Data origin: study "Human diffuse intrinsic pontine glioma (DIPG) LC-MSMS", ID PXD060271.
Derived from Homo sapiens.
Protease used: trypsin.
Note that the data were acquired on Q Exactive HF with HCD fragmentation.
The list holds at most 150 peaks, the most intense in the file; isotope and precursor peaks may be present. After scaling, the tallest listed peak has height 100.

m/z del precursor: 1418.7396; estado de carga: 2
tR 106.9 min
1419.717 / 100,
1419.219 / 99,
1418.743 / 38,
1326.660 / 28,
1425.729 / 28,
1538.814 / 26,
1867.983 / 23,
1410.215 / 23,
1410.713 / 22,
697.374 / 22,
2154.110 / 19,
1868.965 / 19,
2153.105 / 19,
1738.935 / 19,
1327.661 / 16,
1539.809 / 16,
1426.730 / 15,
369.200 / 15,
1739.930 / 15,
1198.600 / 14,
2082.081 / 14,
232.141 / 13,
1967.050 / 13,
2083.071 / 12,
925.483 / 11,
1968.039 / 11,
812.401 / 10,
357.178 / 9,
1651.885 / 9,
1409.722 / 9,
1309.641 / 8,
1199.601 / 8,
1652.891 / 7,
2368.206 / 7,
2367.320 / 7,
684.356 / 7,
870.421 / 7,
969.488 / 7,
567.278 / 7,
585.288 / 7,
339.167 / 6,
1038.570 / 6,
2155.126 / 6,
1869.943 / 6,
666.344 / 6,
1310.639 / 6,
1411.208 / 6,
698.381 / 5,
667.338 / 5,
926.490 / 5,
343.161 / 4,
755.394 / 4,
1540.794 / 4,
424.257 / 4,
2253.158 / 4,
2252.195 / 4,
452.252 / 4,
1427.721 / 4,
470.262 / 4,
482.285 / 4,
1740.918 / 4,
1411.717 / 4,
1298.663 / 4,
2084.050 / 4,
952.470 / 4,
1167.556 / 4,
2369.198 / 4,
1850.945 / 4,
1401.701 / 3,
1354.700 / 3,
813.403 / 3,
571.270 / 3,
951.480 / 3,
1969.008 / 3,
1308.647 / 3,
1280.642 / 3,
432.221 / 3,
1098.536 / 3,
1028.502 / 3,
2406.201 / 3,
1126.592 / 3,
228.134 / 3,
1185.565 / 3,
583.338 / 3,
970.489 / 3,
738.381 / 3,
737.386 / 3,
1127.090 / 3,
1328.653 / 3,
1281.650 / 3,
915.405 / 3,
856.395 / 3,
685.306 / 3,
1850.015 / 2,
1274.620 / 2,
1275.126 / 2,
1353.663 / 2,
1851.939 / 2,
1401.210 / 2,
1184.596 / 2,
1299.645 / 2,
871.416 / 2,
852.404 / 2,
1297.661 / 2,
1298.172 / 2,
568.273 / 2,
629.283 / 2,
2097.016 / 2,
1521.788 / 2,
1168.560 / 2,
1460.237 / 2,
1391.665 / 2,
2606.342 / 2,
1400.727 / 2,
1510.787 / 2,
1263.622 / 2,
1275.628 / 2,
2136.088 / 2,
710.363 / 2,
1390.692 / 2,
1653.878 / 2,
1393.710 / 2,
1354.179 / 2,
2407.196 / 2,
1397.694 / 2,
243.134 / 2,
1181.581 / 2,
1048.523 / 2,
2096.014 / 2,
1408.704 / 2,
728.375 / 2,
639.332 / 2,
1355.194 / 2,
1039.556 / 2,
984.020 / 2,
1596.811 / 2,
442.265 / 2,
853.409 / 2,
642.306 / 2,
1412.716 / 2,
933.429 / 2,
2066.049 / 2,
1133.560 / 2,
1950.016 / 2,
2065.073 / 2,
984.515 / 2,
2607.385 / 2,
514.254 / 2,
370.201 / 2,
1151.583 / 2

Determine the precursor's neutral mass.
Computed: 2835.465 Da. Method: (m/z − 1.00728) × 2.

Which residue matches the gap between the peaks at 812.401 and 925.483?
The step is 113.082; leucine or isoleucine (L/I) has residue mass 113.084 and matches it.

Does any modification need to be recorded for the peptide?
Yes. What should be reported: carbamidomethylation on C16.

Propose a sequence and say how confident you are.
ELNIDVADVESLLVQC(+57.02)ILDNTIHGR [very high]

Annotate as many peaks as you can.
228.134 internal LN
232.141 y2
243.134 b2
339.167 b3-H2O
343.161 internal NID
357.178 b3
369.200 y3
370.201 y3 isotope
442.265 a4
452.252 b4-H2O
470.262 b4
482.285 y4
567.278 b5-H2O
583.338 y5
585.288 b5
666.344 b6-H2O
667.338 b6-NH3
684.356 b6
697.374 y6
698.381 y6 isotope
737.386 b7-H2O
755.394 b7
812.401 y7
813.403 y7 isotope
852.404 b8-H2O
853.409 b8-H2O isotope
870.421 b8
925.483 y8
926.490 y8 isotope
951.480 b9-H2O
952.470 b9-NH3
969.488 b9
970.489 b9 isotope
984.020 y17++
984.515 y17++ isotope
1038.570 y9
1098.536 b10
1126.592 y20++
1127.090 y20++ isotope
1167.556 b11-H2O
1168.560 b11-H2O isotope
1181.581 y10-NH3
1185.565 b11
1198.600 y10
1199.601 y10 isotope
1280.642 b12-H2O
1281.650 b12-H2O isotope
1297.661 y23++
1298.172 y23++ isotope
1298.663 y23++ 2nd isotope
1308.647 y11-H2O
1309.641 y11-NH3
1310.639 y11-NH3 isotope
1326.660 y11
1327.661 y11 isotope
1328.653 y11 2nd isotope
1393.710 b13-H2O
1408.704 y12-NH3
1409.722 prec-H2O++
1410.215 prec-NH3++
1410.713 prec-NH3++ isotope
1411.208 prec-NH3++ 2nd isotope
1411.717 prec-NH3++ 3rd isotope
1425.729 y12
1426.730 y12 isotope
1427.721 y12 2nd isotope
1521.788 y13-NH3
1538.814 y13
1539.809 y13 isotope
1651.885 y14
1652.891 y14 isotope
1738.935 y15
1739.930 y15 isotope
1850.945 y16-NH3
1851.939 y16-NH3 isotope
1867.983 y16
1950.016 y17-NH3
1967.050 y17
1968.039 y17 isotope
2082.081 y18
2083.071 y18 isotope
2136.088 y19-NH3
2153.105 y19
2154.110 y19 isotope
2155.126 y19 2nd isotope

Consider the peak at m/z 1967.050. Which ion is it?
The identity of the m/z 1967.050 peak is y17: the last 17 residues (VESLLVQCILDNTIHGR), charge 1+.

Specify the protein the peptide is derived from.
COP9 signalosome complex subunit 2 (COPS2, P61201), residues 377 to 401.

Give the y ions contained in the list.
y2, y3, y4, y5, y6, y7, y8, y9, y10, y11, y12, y13, y14, y15, y16, y17, y18, y19, y20 and y23.